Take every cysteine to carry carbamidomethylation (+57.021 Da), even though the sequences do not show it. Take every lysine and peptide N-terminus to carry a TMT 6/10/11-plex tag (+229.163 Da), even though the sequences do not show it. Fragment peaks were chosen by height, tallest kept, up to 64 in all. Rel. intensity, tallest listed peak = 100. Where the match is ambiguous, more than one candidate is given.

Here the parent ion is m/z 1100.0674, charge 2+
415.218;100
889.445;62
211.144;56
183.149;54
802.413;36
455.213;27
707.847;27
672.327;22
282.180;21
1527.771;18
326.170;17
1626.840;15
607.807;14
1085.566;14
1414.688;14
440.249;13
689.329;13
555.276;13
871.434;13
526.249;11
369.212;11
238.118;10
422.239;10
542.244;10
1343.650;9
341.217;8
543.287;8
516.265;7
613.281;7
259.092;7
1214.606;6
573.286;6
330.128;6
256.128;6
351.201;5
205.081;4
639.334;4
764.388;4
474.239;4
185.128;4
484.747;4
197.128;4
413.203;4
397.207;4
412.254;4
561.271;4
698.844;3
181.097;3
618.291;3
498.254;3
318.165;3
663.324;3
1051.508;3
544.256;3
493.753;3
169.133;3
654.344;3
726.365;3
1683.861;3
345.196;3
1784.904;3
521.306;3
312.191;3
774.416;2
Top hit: DESGALSPVEEALVGTPIAD (confidence 99%)
Mods: only the fixed ones
Elemental formula: C92[13C]4H156N21[15N]O36
Monoisotopic mass: 2198.1157 Da
Precursor mass error: +2.1 ppm
Share of listed intensity explained: 80%
Bonds covered: 17 of 19
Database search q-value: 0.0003
Organism: Oceanidesulfovibrio marinus
Observed mass: 2198.120 Da
Fragment matches: 169.133 [internal PV-CO], 183.149 [internal PI-CO], 185.128 [internal AL], 197.128 [internal PV], 205.081 [y2], 211.144 [internal PI], 238.118 [internal GTP-H2O], 256.128 [internal GTP], 259.092 [internal EE], 282.180 [internal PIA], 312.191 [internal TPI], 318.165 [y3], 326.170 [internal PVE], 330.128 [internal EEA], 341.217 [internal ALVG], 345.196 [b1], 369.212 [internal ALSP], 397.207 [y4-H2O], 413.203 [internal SPVE], 415.218 [y4], 455.213 [internal PVEE], 474.239 [b2], 498.254 [y5-H2O], 516.265 [y5], 526.249 [internal PVEEA], 555.276 [y6-H2O], 561.271 [b3], 573.286 [y6], 618.291 [b4], 639.334 [internal PVEEAL], 654.344 [y7-H2O], 689.329 [b5], 774.416 [a6], 802.413 [b6], 871.434 [b7-H2O], 889.445 [b7], 1085.566 [b9], 1214.606 [b10], 1343.650 [b11], 1414.688 [b12], 1527.771 [b13], 1626.840 [b14], 1683.861 [b15], 1784.904 [b16]

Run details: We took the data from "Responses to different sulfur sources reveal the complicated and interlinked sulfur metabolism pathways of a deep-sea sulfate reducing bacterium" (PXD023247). Sample: Oceanidesulfovibrio marinus. Sample conditions: run type: fraction series; strain: CS1; material: cells. The protein sample was treated with trypsin for digestion. Instrument used: Q Exactive Plus. Fragmentation used: HCD.